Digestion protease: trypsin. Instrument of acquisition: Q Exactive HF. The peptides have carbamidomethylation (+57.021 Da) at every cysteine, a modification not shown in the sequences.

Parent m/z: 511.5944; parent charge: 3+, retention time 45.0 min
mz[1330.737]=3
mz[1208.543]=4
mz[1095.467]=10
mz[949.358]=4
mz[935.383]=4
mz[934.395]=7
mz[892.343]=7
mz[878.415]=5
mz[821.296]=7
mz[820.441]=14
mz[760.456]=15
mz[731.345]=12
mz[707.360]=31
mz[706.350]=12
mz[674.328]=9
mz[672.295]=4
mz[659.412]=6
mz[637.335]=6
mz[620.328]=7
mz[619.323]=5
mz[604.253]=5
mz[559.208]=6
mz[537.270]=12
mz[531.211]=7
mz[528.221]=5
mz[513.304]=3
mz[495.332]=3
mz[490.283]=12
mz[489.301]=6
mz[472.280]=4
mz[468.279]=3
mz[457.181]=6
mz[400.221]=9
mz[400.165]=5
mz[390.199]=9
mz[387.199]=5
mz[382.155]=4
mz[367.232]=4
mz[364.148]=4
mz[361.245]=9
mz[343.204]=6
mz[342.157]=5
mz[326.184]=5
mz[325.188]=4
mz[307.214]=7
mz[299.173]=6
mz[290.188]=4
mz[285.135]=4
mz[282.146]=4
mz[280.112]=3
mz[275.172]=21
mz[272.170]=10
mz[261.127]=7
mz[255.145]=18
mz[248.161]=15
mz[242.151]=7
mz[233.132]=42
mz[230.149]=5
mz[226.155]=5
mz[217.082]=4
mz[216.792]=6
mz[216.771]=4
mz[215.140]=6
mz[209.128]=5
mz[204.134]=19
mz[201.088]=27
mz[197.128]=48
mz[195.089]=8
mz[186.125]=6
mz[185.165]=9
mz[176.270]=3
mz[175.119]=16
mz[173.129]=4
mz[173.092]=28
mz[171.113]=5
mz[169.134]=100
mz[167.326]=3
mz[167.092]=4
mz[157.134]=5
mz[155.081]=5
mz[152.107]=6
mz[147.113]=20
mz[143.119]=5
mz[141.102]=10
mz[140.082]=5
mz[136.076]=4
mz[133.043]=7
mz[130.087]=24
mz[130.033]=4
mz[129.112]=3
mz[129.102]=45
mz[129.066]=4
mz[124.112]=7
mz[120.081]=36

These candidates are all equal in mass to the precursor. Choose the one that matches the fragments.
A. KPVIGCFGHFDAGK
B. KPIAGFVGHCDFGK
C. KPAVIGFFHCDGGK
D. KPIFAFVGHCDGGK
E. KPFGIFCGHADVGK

Chosen: A (KPVIGCFGHFDAGK). Matching b and y ions: 12 for A, 3 for B, 3 for C, 3 for D and 5 for E.

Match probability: 0.99
Marked peaks: y1 (147.113); y2 (204.134); y3 (275.172); y4 (390.199); y5 (537.270); y6 (674.328); y7 (731.345); y8 (878.415); y10 (1095.467); y11 (1208.543); b2 (226.155); b5 (495.332); y1-H2O (129.102); y1-NH3 (130.087); y2-H2O (186.125); b2-NH3 (209.128); b3-H2O (307.214); int. FGH (342.157); int. PVIG (367.232); int. GHFD (457.181); imm(F) (120.081); imm(C(cam)) (133.043)
Likely also present: M(+15.99)ITGIQITK, 2+, precursor 510.79. Ions: y2 (248.161); b2 (261.127); y3 (361.245); y4 (489.301); y6 (659.412); y7 (760.456)